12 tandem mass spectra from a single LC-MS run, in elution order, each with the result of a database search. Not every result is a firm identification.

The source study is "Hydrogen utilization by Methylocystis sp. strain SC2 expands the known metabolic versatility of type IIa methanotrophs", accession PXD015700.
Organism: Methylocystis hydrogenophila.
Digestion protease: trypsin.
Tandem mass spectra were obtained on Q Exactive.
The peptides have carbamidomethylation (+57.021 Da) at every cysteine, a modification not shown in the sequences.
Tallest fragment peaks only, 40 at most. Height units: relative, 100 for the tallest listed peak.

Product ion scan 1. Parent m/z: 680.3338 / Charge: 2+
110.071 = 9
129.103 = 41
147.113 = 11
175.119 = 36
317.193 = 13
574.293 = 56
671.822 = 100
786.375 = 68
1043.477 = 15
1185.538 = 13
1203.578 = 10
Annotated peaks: 175.119 y1; 317.193 y3; 574.293 y6; 671.822 precursor-NH3++; 786.375 b7; 1043.477 b10
Best hit: RVNATEDGAEAAR
Posterior probability: 90%
Mods: none; Mass error: -0.6 ppm; Intensity explained: 78%; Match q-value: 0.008; Protein: Magnesium transporter MgtE (mgtE, A0ABX6EG09); Measured neutral mass: 1358.653 Da

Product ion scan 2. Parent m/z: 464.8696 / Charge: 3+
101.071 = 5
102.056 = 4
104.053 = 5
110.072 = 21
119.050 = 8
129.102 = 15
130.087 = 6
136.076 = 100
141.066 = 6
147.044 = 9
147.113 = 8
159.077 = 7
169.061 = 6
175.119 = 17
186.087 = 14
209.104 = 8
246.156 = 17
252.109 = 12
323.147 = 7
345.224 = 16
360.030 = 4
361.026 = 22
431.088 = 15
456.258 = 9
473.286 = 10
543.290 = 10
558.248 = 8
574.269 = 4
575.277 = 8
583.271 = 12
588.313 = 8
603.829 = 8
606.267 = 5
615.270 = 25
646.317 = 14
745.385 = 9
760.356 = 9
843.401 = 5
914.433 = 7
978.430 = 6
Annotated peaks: 101.071 imm Q; 104.053 imm M; 110.072 imm H; 136.076 imm Y; 175.119 y1; 209.104 HA internal; 246.156 y2; 252.109 GGH internal; 323.147 GGHA internal; 345.224 y3; 456.258 y4-NH3; 473.286 y4; 558.248 y10++; 583.271 y12-CH4SO++; 588.313 y5; 606.267 y12-H2O++; 615.270 y12++; 760.356 y7; 843.401 y8-CH4SO; 914.433 y9-CH4SO; 978.430 y9
Best hit: YGGHAM[+15.9949]GDDQVAR
Posterior probability: 99%
Mods: oxidation on M6; Mass error: -1.3 ppm; Intensity explained: 64%; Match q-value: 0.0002; Measured neutral mass: 1391.587 Da

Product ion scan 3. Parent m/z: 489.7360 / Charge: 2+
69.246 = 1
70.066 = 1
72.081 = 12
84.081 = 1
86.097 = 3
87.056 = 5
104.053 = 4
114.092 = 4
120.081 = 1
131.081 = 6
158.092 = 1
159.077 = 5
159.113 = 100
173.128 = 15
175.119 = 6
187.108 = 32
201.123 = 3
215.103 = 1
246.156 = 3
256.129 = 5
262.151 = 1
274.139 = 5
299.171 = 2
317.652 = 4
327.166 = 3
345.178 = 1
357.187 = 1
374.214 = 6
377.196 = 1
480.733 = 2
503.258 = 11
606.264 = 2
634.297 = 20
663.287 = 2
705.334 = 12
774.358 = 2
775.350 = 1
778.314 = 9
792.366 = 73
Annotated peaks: 72.081 imm V; 104.053 imm M; 131.081 SA-CO internal; 158.092 y1-NH3; 159.077 SA internal; 159.113 a2; 175.119 y1; 187.108 b2; 246.156 y2; 256.129 b3-H2O; 274.139 b3; 317.652 y5++; 327.166 b4-H2O; 345.178 b4; 357.187 y3-NH3; 374.214 y3; 480.733 precursor-H2O++; 503.258 y4; 634.297 y5; 705.334 y6; 774.358 y7-H2O; 792.366 y7
Best hit: SVSAMEQAR
Posterior probability: 99%
Mods: none; Mass error: -2.6 ppm; Intensity explained: 85%; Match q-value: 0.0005; Measured neutral mass: 977.457 Da

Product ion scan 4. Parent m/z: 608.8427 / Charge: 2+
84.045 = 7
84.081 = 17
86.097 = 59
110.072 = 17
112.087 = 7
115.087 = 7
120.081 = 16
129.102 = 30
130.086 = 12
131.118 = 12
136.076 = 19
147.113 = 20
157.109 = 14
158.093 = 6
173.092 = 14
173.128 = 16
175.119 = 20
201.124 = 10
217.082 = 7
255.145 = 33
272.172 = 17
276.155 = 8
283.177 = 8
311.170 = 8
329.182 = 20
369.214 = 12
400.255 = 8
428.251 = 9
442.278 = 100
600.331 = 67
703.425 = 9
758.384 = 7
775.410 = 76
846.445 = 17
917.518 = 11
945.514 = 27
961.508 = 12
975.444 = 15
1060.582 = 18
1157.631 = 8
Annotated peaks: 112.087 imm R-NH3; 136.076 imm Y; 157.109 y1-H2O; 158.093 y1-NH3; 175.119 y1; 255.145 y2-NH3; 272.172 y2; 442.278 y4; 600.331 precursor-NH3++; 758.384 b7-NH3; 775.410 b7; 846.445 b8; 917.518 a9; 945.514 b9; 961.508 y9; 1060.582 y10
Best hit: RVYAAVDAVPR
Posterior probability: 99%
Mods: none; Mass error: -1.3 ppm; Intensity explained: 56%; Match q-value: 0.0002; Measured neutral mass: 1215.671 Da

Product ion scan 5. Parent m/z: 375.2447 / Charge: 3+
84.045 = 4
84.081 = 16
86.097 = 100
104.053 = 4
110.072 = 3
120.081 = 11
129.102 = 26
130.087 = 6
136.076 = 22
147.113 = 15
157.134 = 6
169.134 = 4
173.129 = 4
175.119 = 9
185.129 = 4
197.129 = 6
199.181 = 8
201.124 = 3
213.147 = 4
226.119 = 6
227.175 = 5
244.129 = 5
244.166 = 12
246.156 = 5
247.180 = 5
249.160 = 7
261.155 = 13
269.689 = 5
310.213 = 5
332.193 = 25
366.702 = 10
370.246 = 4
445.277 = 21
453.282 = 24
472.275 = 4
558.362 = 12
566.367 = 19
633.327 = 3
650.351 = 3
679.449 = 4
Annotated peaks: 84.081 imm K-NH3; 86.097 imm L/I; 120.081 b3-H2O++; 129.102 y1-H2O; 130.087 y1-NH3; 147.113 y1; 157.134 IA-CO internal; 169.134 PV-CO internal; 185.129 IA internal; 197.129 PV internal; 199.181 IL-CO internal; 227.175 IL internal; 244.129 y2-NH3; 261.155 y2; 310.213 PVI internal; 332.193 y3; 445.277 y4; 453.282 b5; 558.362 y5; 566.367 b6; 679.449 b7
Best hit: AGKPVILIANK
Posterior probability: 99%
Mods: none; Mass error: -0.2 ppm; Intensity explained: 74%; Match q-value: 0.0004; Measured neutral mass: 1122.712 Da

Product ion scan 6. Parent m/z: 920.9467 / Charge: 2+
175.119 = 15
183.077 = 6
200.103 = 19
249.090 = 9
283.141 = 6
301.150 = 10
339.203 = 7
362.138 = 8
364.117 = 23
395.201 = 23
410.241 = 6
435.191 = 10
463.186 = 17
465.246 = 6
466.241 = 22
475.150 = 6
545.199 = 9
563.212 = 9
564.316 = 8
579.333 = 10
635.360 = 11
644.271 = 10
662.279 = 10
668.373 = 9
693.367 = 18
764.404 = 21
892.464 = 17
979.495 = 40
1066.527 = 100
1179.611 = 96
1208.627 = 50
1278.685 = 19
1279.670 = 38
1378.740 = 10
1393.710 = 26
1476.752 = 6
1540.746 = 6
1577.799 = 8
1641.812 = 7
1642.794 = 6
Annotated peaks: 175.119 y1; 183.077 b2-NH3; 200.103 b2; 249.090 TM[+15.9949] internal; 283.141 b3-H2O; 301.150 b3; 362.138 M[+15.9949]DV internal; 364.117 TM[+15.9949]D internal; 395.201 y3; 463.186 TM[+15.9949]DV internal; 466.241 y4; 545.199 b5-H2O; 563.212 b5; 644.271 b6-H2O; 662.279 b6; 693.367 y6; 764.404 y7; 892.464 y8; 979.495 y9; 1066.527 y10; 1179.611 y11; 1278.685 y12; 1393.710 y13; 1476.752 y14-CH4SO; 1540.746 y14; 1577.799 y15-CH4SO
Best hit: AQTM[+15.9949]DVLSSQANLAGYR
Posterior probability: 99%
Mods: oxidation on M4; Mass error: +0.2 ppm; Intensity explained: 75%; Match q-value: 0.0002; Measured neutral mass: 1839.879 Da

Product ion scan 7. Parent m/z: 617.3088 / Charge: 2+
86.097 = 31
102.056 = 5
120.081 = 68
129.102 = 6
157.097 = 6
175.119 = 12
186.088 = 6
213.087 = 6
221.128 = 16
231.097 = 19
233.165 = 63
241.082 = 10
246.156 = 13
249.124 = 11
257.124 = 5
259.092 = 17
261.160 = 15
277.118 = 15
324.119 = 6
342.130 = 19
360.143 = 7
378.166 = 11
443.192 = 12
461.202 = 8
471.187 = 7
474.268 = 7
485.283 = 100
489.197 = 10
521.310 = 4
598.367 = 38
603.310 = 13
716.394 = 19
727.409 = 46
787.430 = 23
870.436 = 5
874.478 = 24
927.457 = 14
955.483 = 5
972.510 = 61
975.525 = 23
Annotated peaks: 86.097 imm L/I; 102.056 a1; 120.081 imm F; 175.119 y1; 221.128 TF-CO internal; 231.097 a2; 241.082 b2-H2O; 246.156 y2; 249.124 TF internal; 259.092 b2; 277.118 FE internal; 342.130 b3-H2O; 360.143 b3; 378.166 ETF internal; 485.283 y5; 489.197 b4-H2O; 598.367 y6; 727.409 y7; 874.478 y8; 975.525 y9
Best hit: EETFELPAAAR
Posterior probability: 99%
Mods: none; Mass error: -0.5 ppm; Intensity explained: 63%; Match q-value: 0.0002; Measured neutral mass: 1232.603 Da

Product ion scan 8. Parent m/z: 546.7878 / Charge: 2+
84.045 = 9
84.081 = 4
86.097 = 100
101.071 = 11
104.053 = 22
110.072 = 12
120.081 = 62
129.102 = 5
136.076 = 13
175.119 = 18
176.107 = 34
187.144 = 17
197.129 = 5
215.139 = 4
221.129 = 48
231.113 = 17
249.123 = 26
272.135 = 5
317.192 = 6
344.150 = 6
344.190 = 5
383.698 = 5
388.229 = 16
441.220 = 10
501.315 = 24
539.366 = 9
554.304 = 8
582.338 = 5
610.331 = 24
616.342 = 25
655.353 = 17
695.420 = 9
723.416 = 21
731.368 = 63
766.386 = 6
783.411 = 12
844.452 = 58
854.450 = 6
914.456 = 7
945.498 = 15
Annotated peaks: 86.097 imm L/I; 120.081 imm F; 175.119 y1; 187.144 TI-CO internal; 197.129 TI-H2O internal; 215.139 TI internal; 221.129 a2; 231.113 b2-H2O; 249.123 b2; 317.192 y3; 388.229 y4; 501.315 y5; 616.342 y6; 731.368 y7; 844.452 y8; 945.498 y9
Best hit: FTIDDIAAAR
Posterior probability: 50%
Could also be: FTIDDLAAAR (50%)
Measured neutral mass: 1091.561 Da
Probably co-isolated: RDPIAGLMQTIHER, 3+, precursor 546.29. Ions: 272.135 b2; 441.220 y3; 554.304 y4; 610.331 b6; 655.353 y5; 723.416 b7; 783.411 y6; 854.450 b8; 914.456 y7

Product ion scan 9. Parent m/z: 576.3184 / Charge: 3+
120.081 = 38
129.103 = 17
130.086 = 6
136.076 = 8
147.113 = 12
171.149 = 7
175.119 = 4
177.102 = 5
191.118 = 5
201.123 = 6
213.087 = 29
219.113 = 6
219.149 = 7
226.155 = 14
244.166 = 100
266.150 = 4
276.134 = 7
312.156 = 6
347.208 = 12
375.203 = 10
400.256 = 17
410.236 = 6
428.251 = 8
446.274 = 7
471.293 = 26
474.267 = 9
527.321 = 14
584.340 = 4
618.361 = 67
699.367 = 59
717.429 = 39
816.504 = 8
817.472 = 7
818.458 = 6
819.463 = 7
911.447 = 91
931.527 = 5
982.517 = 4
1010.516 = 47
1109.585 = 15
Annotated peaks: 120.081 imm F; 129.103 y1-H2O; 130.086 y1-NH3; 147.113 y1; 191.118 FA-CO internal; 213.087 DP internal; 219.113 FA internal; 226.155 y2-H2O; 244.166 y2; 276.134 FAG internal; 312.156 PDV internal; 375.203 VFAG internal; 400.256 y4; 410.236 b4-H2O; 428.251 b4; 471.293 y5; 527.321 b5; 584.340 b6; 618.361 y6; 699.367 b7; 717.429 y7; 816.504 y8; 911.447 b9; 931.527 y9; 982.517 a10; 1010.516 b10; 1109.585 b11
Best hit: KGELVGDPDVVFAGVPK
Posterior probability: 99%
Mods: none; Mass error: +1.9 ppm; Intensity explained: 88%; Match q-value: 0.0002; Measured neutral mass: 1725.933 Da

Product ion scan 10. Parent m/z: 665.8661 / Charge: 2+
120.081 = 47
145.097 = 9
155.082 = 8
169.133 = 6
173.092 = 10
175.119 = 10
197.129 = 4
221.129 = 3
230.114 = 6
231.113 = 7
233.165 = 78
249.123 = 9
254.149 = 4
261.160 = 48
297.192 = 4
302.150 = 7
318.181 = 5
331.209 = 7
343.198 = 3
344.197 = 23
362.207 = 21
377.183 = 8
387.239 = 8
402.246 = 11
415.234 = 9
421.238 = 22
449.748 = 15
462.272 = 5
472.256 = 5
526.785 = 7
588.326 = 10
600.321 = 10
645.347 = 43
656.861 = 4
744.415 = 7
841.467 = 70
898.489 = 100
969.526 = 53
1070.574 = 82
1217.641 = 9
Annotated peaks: 120.081 imm F; 145.097 TA-CO internal; 155.082 GP internal; 169.133 PV-CO internal; 173.092 TA internal; 175.119 y1; 197.129 PV internal; 221.129 FT-CO internal; 230.114 TAG internal; 231.113 FT-H2O internal; 233.165 a2; 249.123 FT internal; 254.149 GPV internal; 261.160 b2; 331.209 y3; 344.197 b3-H2O; 362.207 b3; 377.183 FTAG internal; 402.246 y4; 415.234 b4-H2O; 421.238 y8++; 449.748 y9++; 472.256 b5-H2O; 526.785 y11-H2O++; 588.326 y5; 600.321 y12-H2O++; 645.347 y6; 656.861 precursor-H2O++; 744.415 y7; 841.467 y8; 898.489 y9; 969.526 y10; 1070.574 y11; 1217.641 y12
Best hit: IFTAGPVGWAGVR
Posterior probability: 99%
Mods: none; Mass error: -1.3 ppm; Intensity explained: 96%; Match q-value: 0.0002; Measured neutral mass: 1329.718 Da

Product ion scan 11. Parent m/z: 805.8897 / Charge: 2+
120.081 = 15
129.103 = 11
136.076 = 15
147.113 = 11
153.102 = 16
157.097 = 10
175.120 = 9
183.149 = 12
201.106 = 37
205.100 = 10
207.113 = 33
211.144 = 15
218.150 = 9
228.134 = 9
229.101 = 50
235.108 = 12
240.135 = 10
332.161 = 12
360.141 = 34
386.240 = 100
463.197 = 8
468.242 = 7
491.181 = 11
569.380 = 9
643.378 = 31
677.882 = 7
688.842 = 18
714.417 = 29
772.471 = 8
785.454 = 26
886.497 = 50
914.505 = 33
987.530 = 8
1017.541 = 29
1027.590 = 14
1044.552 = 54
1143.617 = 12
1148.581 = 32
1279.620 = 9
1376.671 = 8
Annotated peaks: 120.081 imm F; 129.103 y1-H2O; 147.113 y1; 201.106 PM-CO internal; 207.113 a2; 218.150 y2; 229.101 PM internal; 235.108 b2; 240.135 PAA internal; 332.161 b3; 360.141 PMM internal; 386.240 y4; 463.197 b4; 491.181 PMMM internal; 643.378 y7; 688.842 y14++; 714.417 y8; 785.454 y9; 886.497 y10; 1017.541 y11; 1148.581 y12; 1279.620 y13; 1376.671 y14
Best hit: SFPMMMTAAGTVPAAK
Posterior probability: 99%
Mods: none; Mass error: -1.1 ppm; Intensity explained: 70%; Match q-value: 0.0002; Measured neutral mass: 1609.765 Da

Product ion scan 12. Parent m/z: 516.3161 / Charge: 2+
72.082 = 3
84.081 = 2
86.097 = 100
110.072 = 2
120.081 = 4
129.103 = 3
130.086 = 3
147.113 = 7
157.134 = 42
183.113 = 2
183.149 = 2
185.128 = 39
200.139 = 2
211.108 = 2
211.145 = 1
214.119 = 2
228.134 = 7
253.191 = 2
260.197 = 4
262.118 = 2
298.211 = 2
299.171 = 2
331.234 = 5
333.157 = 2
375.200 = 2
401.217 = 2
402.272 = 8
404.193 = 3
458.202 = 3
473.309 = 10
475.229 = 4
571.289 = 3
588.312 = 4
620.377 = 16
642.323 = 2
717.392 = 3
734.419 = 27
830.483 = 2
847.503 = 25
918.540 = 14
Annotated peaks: 84.081 imm K-NH3; 86.097 imm L/I; 120.081 imm F; 129.103 y1-H2O; 130.086 y1-NH3; 147.113 y1; 157.134 a2; 185.128 b2; 200.139 LN-CO internal; 214.119 AAA internal; 228.134 LN internal; 260.197 y2; 262.118 NF internal; 298.211 b3; 299.171 ALN internal; 331.234 y3; 333.157 NFA internal; 375.200 LNF internal; 402.272 y4; 404.193 NFAA internal; 473.309 y5; 620.377 y6; 717.392 y7-NH3; 734.419 y7; 830.483 y8-NH3; 847.503 y8; 918.540 y9
Best hit: LALNFAAALK
Posterior probability: 99%
Mods: none; Mass error: +0.1 ppm; Intensity explained: 91%; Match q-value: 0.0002; Measured neutral mass: 1030.618 Da